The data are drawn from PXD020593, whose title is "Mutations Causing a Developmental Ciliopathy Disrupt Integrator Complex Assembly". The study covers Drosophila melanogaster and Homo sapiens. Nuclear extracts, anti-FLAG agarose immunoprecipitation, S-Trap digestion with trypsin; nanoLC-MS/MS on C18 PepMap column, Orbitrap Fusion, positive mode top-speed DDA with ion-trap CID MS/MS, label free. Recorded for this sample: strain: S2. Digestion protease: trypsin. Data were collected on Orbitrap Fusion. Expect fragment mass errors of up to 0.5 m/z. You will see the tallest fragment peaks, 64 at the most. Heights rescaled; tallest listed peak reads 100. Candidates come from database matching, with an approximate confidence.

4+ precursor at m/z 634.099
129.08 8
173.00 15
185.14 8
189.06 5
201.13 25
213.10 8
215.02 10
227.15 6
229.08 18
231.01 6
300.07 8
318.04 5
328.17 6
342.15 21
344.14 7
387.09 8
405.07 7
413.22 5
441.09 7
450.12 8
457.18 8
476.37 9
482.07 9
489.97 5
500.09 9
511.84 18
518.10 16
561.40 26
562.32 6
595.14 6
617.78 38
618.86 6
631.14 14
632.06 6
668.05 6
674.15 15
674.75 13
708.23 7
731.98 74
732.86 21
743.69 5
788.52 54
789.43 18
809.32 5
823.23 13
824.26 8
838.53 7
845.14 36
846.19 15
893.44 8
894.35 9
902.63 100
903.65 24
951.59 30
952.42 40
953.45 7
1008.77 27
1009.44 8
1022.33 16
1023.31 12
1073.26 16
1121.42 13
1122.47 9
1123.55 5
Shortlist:
1. ISSTELVDLLDLLVAKDEEFRK, 0.99
Formula: C113H189N27O38; Theoretical neutral mass: 2532.3687 Da; Matched intensity: 61%; Bond coverage: 14 of 21; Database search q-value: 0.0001; From protein: Mediator of RNA polymerase II transcription subunit 4 (MED4, Q9VS38); Protein positions: 33-54; Measured neutral mass: 2532.367 Da
Identified fragments: 902.63: y15++ | 731.98: y12++ | 788.52: y13++ | 952.42: y16++ | 617.78: y10++ | 845.14: y14++ or b8 | 1008.77: y17++ | 561.40: y9++ | 511.84: y8++ | 1073.26: y18++ | 518.10: b5 | 1022.33: y8 | 674.15: y11++ | 173.00: a2 | 631.14: b6 | 1121.42: y9 | 823.23: y6 | 1023.31: y8 isotope | 476.37: y7++ | 500.09: b5-H2O | 1122.47: y9 isotope | 450.12: y3 | 824.26: y6 isotope | 893.44: y15-H2O++ | 708.23: y5 | 632.06: b6 isotope